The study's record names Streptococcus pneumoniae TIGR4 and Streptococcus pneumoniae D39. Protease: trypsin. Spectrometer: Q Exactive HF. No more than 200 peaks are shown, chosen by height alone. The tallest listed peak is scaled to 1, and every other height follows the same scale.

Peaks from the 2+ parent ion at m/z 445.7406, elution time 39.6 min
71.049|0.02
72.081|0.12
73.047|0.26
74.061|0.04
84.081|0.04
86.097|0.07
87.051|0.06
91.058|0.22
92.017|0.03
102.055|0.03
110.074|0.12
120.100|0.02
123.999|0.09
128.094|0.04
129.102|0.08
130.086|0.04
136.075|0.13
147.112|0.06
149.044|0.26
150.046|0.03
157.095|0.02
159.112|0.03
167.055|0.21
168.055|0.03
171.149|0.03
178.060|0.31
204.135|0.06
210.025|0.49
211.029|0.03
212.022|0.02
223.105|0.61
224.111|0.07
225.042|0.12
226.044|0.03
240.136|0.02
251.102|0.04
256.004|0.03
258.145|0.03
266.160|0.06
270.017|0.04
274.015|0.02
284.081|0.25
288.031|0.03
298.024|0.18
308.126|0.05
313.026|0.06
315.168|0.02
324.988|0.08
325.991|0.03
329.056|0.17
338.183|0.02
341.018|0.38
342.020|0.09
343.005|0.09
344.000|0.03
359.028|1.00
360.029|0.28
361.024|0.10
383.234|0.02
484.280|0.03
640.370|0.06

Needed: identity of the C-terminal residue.
Lysine, i.e. K.

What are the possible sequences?
- SYGVTVHK (0.98)

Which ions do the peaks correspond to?
imm(V) = 72.081; imm(T) = 74.061; imm(K-17) = 84.081; imm(H) = 110.074; y1-18 = 129.102; y1-17 = 130.086; imm(Y) = 136.075; y1 = 147.112; a2 = 223.105; b2 = 251.102; y2-18 = 266.160; b3 = 308.126; y3 = 383.234; y4 = 484.280; y6 = 640.370

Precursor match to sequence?
Computed m/z 445.7402, giving +1.0 ppm error.

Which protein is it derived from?
Dihydrolipoyl dehydrogenase (lpdA, A0A0H2ZLP5, Streptococcus pneumoniae), residues 207 to 214.

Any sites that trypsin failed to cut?
Zero.